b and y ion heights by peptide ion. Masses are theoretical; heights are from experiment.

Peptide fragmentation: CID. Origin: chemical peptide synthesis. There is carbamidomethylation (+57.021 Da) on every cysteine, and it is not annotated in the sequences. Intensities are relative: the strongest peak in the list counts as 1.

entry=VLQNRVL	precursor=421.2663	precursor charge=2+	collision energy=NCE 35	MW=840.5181
mass/charge|rel. int.|assignment
132.102|0.060|y1
213.160|0.330|b2
231.170|0.030|y2
306.185|0.180|b5^2
315.190|0.290|y5^2
341.218|0.350|b3
355.719|0.460|b6^2
371.732|0.140|y6^2
387.271|0.040|y3
455.261|0.010|b4
501.314|0.320|y4
611.362|0.090|b5
629.373|1.000|y5
710.431|0.220|b6
742.457|0.040|y6
END

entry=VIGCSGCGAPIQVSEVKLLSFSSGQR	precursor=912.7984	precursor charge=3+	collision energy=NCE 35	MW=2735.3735
mass/charge|rel. int.|assignment
360.199|0.020|y3
430.212|0.030|b4
447.231|0.030|y4
517.244|0.020|b5
534.263|0.050|y5
561.817|0.020|y10^2
574.265|0.020|b6
611.351|0.030|y11^2
675.872|0.020|y12^2
681.331|0.080|y6
719.388|0.130|y13^2
734.296|0.050|b7
768.363|0.250|y7
791.317|0.020|b8
832.952|0.120|y15^2
862.355|0.140|b9
871.932|0.020|b17^2
881.448|0.170|y8
889.494|0.020|y16^2
928.474|0.030|b18^2
938.020|1.000|y17^2
973.539|0.180|y18^2
985.016|0.030|b19^2
994.532|0.130|y9
1002.050|0.710|y19^2
1028.532|0.010|b20^2
1072.491|0.030|b11
1082.065|0.330|y20^2
1102.066|0.020|b21^2
1110.576|0.570|y21^2
1122.627|0.060|y10
1145.582|0.040|b22^2
1154.092|0.730|y22^2
1189.098|0.010|b23^2
1200.550|0.030|b12
1221.695|0.020|y11
1234.107|0.080|y23^2
1262.618|0.650|y24^2
1299.618|0.030|b13
1437.770|0.020|y13
1614.761|0.010|b16
END

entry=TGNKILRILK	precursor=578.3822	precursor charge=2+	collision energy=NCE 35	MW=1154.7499
mass/charge|rel. int.|assignment
260.197|0.050|y2
273.119|0.040|b3
321.737|0.010|y5^2
373.281|0.050|y3
378.279|0.010|y6^2
392.245|0.080|b7^2
401.214|0.110|b4
442.326|0.050|y7^2
448.787|0.220|b8^2
499.348|0.090|y8^2
505.329|0.350|b9^2
514.298|1.000|b5
527.858|0.100|y9^2
529.382|0.160|y4
627.382|0.140|b6
642.466|0.390|y5
755.550|0.430|y6
783.484|0.120|b7
883.645|0.070|y7
896.568|0.130|b8
1009.652|0.280|b9
END

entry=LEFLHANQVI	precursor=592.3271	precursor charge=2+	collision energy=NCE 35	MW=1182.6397
mass/charge|rel. int.|assignment
231.170|0.050|y2
243.134|0.050|b2
390.202|0.030|b3
413.216|0.020|b7^2
471.264|0.020|y8^2
477.246|0.340|b8^2
503.286|0.030|b4
526.780|1.000|b9^2
544.309|0.010|y5
640.345|0.030|b5
681.368|0.030|y6
711.382|0.030|b6
794.452|0.010|y7
825.425|0.030|b7
941.520|0.070|y8
953.484|0.220|b8
1052.552|0.080|b9
END

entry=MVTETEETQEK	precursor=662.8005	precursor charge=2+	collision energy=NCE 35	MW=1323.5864
mass/charge|rel. int.|assignment
231.116|0.190|b2
276.155|0.030|y2
332.164|0.100|b3
404.214|0.060|y3
461.206|0.080|b4
505.262|0.180|y4
547.746|0.340|y9^2
562.254|0.070|b5
597.280|0.050|y10^2
634.304|0.180|y5
691.297|0.040|b6
763.347|0.250|y6
820.339|0.070|b7
864.395|0.480|y7
921.387|0.050|b8
993.437|0.200|y8
1049.446|0.050|b9
1094.485|1.000|y9
1178.488|0.050|b10
1193.553|0.040|y10
END